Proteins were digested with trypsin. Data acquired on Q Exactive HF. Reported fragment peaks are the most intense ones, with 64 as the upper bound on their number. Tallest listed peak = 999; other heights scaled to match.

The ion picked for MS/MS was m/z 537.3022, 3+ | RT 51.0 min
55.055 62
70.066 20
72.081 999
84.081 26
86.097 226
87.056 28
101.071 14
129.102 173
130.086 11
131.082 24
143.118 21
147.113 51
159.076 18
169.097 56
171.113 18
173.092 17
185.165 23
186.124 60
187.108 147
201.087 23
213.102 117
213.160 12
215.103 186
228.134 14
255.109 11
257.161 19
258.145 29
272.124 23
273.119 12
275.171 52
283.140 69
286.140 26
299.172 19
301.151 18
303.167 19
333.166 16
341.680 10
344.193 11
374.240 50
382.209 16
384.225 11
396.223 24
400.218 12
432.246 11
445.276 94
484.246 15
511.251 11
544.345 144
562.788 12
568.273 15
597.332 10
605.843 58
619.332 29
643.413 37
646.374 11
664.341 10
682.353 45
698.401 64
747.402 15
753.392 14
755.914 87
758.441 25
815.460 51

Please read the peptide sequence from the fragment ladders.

The 3+ precursor ion, m/z 537.3022, has neutral mass 1608.885 Da.

Reading the y ions from the C-terminus, with water plus a proton (19.018) as the start:
y1 147.113: +128.095 = K
y2 275.171: +128.058 = Q
y3 374.240: +99.069 = V
y4 445.276: +71.036 = A
y5 544.345: +99.069 = V
y6 643.413: +99.068 = V
y7 758.441: +115.028 = D
y8 815.460: +57.019 = G
Interval from the last y ion to the full peptide (MH+): 794.43 = a gap (residues unknown)

With a proton (1.007) as the starting point, the b ladder from the N-terminus reads:
b2 215.103: +214.096 = possibly D + V
b3 272.124: +57.021 = G
b4 400.218: +128.094 = K
b ion 682.353: +282.135 = a gap (residues unknown)

b 682.353 plus y 815.460 differs from the neutral mass plus two protons by 113.09 = L/I

These steps get as far as {214.096}GK{282.135}LGDVVAVQK, leaving the gaps open. Leu and Ile weigh the same, so both are written L.

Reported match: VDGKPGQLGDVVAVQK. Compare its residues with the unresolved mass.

214.096 Da is VD, whose residues add up to 214.095.
282.135 Da is PGQ, whose residues add up to 282.133.
Calculated mass 1608.884 Da; observed 1608.885 Da.

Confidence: firm
Assignments: imm(V) (72.08), imm(L/I) (86.10), b2 (215.10), y1-H2O (129.10), a2 (187.11), y5 (544.35), y4 (445.28), y15++ (755.91), internal PGQ (283.14), y14++ (698.40), internal GK (186.12), y12++ (605.84), y2 (275.17), y8 (815.46), y1 (147.11), y3 (374.24), b7 (682.35), y6 (643.41), y2-NH3 (258.15), imm(K-NH3) (84.08), internal LGD (286.14), y7 (758.44), internal PGQL (396.22), b3 (272.12), internal LG-CO (143.12), imm(P) (70.07), y2-H2O (257.16), internal GQL (299.17), internal DGK (301.15), internal LG (171.11), b7-NH3++ (333.17), b4-H2O (382.21), internal PGQLGD (568.27), y15-NH3++ (747.40), b10++ (484.25), imm(Q) (101.07), internal VQ (228.13), b4 (400.22), y1-NH3 (130.09), b7-H2O (664.34), y12-NH3++ (597.33), b7++ (341.68)